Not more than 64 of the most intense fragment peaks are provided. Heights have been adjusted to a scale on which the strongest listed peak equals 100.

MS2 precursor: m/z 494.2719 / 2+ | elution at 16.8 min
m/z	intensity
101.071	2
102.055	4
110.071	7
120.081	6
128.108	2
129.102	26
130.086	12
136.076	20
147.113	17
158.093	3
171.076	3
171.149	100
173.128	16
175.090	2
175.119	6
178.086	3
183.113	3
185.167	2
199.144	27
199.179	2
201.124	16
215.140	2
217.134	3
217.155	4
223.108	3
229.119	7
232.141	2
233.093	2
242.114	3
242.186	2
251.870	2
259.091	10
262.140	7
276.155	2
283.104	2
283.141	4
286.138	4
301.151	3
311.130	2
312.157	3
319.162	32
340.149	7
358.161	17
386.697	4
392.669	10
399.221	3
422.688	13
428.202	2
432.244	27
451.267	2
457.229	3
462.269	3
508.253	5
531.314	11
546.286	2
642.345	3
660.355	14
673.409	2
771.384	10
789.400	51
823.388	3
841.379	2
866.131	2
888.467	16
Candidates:
  VVEEVIGDK	0.99
Formula: C43H74N10O16; Precursor mass error: +0.8 ppm; Matched intensity: 71%; Protein: Chaperone DnaK (H312_03534, A0A059EWH9); Position in protein: 119-127; Taxon: Anncaliia algerae; Order not fixed by the main ion series: none
Interpreted peaks: 147.11 y1 +K; 262.14 y2 +D; 319.16 y3 +G; 432.24 y4 +I; 531.31 y5 +V; 660.36 y6 +E; 789.40 y7 +E; 888.47 y8 +V; 199.14 b2 +VV; 457.23 b4 +EE; 129.10 y1-H2O; 130.09 y1-NH3; 301.15 y3-H2O; 642.35 y6-H2O; 771.38 y7-H2O; 171.15 a2; 201.12 int(VE-CO); 229.12 int(VE); 259.09 int(EE); 286.14 int(IGD); 340.15 int(VEE-H2O); 358.16 int(VEE); 102.06 imm(E)

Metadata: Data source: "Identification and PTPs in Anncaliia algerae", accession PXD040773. Sample organism: Anncaliia algerae. Sample details: material: purified polar tubes from germinated spores; extract: 2.5% SDS extract. Proteins were digested with trypsin. Instrument: Q Exactive HF; fragmentation: HCD.